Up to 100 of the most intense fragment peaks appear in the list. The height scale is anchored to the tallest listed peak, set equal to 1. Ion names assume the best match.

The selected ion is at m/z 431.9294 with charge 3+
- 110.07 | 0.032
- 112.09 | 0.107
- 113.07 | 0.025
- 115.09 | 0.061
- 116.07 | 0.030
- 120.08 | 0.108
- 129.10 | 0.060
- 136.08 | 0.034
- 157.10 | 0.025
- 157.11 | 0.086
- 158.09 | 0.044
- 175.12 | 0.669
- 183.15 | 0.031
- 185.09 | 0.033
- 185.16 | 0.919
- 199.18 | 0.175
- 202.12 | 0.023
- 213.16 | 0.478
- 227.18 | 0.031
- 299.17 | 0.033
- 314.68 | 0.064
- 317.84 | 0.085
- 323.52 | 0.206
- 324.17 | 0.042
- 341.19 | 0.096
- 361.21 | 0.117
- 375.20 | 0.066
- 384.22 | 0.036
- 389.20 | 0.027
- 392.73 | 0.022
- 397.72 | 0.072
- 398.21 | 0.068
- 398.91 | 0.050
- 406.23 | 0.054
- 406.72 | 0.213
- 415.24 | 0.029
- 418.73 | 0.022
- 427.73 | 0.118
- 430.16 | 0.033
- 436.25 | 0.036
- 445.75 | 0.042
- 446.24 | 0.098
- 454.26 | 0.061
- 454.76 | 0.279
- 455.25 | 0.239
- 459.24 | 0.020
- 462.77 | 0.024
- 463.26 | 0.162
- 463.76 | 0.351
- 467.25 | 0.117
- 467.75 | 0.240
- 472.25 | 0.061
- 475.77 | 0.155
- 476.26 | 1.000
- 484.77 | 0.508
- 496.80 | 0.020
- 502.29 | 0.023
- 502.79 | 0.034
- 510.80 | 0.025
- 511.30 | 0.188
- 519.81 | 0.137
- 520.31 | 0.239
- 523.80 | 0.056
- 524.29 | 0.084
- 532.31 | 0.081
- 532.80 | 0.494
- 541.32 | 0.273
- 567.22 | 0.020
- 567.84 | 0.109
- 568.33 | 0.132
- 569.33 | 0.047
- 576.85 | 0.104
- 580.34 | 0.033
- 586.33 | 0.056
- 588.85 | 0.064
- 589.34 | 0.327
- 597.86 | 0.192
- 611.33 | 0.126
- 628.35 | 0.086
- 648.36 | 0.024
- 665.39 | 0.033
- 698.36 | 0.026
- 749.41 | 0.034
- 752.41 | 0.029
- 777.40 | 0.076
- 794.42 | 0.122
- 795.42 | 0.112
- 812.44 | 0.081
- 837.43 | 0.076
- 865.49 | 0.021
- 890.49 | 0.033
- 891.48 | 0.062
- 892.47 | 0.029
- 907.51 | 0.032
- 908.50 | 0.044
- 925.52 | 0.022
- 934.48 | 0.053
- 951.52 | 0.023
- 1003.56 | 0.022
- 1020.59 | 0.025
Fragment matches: {"imm(R-NH3)": 112.09, "internal-PS-CO": 157.10, "y1-H2O": 157.11, "y1-NH3": 158.09, "y1": 175.12, "internal-PS": 185.09, "a2": 185.16, "internal-LL-CO": 199.18, "b2": 213.16, "internal-LL": 227.18, "y5++": 314.68, "y8+++": 323.52, "internal-PSR": 341.19, "y9+++": 361.21, "y3": 375.20, "y6-NH3++": 384.22, "y6++": 392.73, "y10+++": 398.91, "y7-NH3++": 427.73, "y7++": 436.25, "y8-H2O++": 475.77, "y8-NH3++": 476.26, "y8++": 484.77, "y9-H2O++": 532.31, "y9-NH3++": 532.80, "y9++": 541.32, "y10-H2O++": 588.85, "y10-NH3++": 589.34, "y10++": 597.86, "y5-NH3": 611.33, "y5": 628.35, "y8-NH3": 951.52}
Sequence: VLLPSRPRAER - 99%
Mods: none | Chemical formula: C56H100N20O15 | Explained intensity: 57% | Neutral mass: 1292.766 Da | Stretches of unproven order: P7-R8, A9-E10

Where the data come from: The data were collected using HCD fragmentation. Source: synthetic peptides.